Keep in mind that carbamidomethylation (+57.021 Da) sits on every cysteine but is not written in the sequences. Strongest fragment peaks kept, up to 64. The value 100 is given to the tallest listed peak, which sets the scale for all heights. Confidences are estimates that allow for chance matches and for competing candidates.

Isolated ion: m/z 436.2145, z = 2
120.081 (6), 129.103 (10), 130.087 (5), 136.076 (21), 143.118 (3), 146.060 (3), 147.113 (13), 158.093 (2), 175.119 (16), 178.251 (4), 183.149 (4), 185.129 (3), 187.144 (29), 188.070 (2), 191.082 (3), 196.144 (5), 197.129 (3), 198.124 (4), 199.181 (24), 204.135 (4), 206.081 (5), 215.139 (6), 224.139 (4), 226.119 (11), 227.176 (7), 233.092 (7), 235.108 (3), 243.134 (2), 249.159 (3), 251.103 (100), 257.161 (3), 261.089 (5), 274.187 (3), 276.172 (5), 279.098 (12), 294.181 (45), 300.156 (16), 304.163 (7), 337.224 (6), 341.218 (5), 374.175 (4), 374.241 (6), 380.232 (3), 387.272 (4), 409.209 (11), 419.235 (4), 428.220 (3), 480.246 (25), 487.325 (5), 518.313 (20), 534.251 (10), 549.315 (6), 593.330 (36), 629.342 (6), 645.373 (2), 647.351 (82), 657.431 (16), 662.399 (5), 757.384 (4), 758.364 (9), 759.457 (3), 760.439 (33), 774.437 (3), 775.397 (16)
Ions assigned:
m/z 147.113: y1
m/z 294.181: y2
m/z 409.209: y3
m/z 480.246: y4
m/z 593.330: y5
m/z 279.098: b2
m/z 129.103: y1-H2O
m/z 130.087: y1-NH3
m/z 276.172: y2-H2O
m/z 261.089: b2-H2O
m/z 374.175: b3-H2O
m/z 251.103: a2
m/z 300.156: internal LAD
m/z 120.081: imm F
m/z 136.076: imm Y
Ranked matches: {"DYLADFK": "99%"}
PTMs: none
Elemental formula: C41H58N8O13
Theoretical neutral mass: 870.4123 Da
Mass error: +2.4 ppm
Intensity explained: 43%
Bond coverage: 5 of 6
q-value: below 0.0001
Neutral mass: 870.414 Da

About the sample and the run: The biological material was derived from Moorella thermoacetica ATCC 39073. Sample details: strain: ATCC 39073. Digestion of the proteins employed trypsin. How were the spectra acquired? On Orbitrap Fusion Lumos, using HCD.